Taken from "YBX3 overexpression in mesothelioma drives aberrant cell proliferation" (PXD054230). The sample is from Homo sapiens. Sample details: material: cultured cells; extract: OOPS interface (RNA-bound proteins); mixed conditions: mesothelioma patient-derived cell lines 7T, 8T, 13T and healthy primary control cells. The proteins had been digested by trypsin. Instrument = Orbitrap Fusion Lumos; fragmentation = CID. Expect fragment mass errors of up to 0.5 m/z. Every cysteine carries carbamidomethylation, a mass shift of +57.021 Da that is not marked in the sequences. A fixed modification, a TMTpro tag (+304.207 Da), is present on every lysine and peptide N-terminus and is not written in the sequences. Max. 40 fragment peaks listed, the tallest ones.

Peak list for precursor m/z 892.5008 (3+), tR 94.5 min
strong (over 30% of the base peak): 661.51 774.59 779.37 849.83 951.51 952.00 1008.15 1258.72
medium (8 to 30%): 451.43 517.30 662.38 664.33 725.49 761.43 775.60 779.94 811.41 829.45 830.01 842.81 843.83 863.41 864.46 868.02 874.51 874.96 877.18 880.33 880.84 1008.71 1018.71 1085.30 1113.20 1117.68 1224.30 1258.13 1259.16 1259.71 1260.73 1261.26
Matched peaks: y(1) (451.43) | y(3) (661.51) | y(4) (774.59) | y(6) (1018.71) | y(7) (1117.68) | y(13)++ (1085.30) | b(5) (880.33) | b(8)++ (779.94) | b(9)++ (829.45) | b(11)++ (951.51) | b(12)++ (1008.15) | b(14)++ (1113.20) | y(3) isotope (662.38)
Assignment: SDEEDFVKVEDLPLK, confident
Molecular formula: C102[13C]21H198N20[15N]6O38 | Precursor error: -3.0 ppm | Share of listed intensity explained: 35% | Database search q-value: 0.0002 | From protein: Pericentriolar material 1 protein (PCM1, Q15154) | Protein positions: 1958-1972 | Protein's organism: Homo sapiens | Measured neutral mass: 2674.481 Da